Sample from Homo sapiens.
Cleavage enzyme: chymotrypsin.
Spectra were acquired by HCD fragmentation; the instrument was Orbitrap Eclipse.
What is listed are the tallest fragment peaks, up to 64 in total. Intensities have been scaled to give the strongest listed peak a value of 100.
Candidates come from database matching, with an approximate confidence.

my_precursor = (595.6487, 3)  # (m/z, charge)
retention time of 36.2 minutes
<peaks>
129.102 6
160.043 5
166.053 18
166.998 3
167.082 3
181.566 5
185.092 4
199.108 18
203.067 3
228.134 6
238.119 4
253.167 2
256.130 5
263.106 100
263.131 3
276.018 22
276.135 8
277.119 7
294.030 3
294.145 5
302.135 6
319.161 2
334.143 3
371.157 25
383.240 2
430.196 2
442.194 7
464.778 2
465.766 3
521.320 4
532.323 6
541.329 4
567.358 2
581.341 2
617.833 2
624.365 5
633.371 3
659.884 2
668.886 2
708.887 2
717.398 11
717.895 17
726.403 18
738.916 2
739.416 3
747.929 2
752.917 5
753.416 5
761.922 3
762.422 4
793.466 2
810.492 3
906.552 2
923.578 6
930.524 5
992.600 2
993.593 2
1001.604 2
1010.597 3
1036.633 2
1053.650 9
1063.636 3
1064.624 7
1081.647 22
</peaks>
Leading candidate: QGGAKRVIISAPSADAPM[Oxidation] (prob. 95%)
Modified residues: oxidation on M18; Formula: C75H129N23O25S; Mass error: -0.4 ppm; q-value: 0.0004; Taxon: Homo sapiens; Precursor neutral mass: 1783.924 Da; Peptide ends: one end was not made by the enzyme
Peak labels: 166.05 y1; 167.08 PS-H2O internal; 185.09 PS internal; 199.11 y2-CH4SO; 238.12 SAP-H2O internal; 256.13 SAP internal; 263.11 y2; 334.14 y3; 371.16 PSAD internal; 442.19 PSADA internal; 532.32 b11-H2O++; 541.33 b11++; 581.34 b12-NH3++; 624.37 b13-H2O++; 633.37 b13++; 659.88 b14-H2O++; 668.89 b14++; 717.40 b15-H2O++; 717.90 b15-NH3++; 726.40 b15++; 752.92 b16-H2O++; 753.42 b16-H2O++ isotope; 761.92 b16++; 762.42 b16++ isotope; 793.47 b8-NH3; 810.49 b8; 906.55 b9-NH3; 923.58 b9; 992.60 b10-H2O; 993.59 b10-NH3; 1053.65 a11; 1063.64 b11-H2O; 1064.62 b11-NH3; 1081.65 b11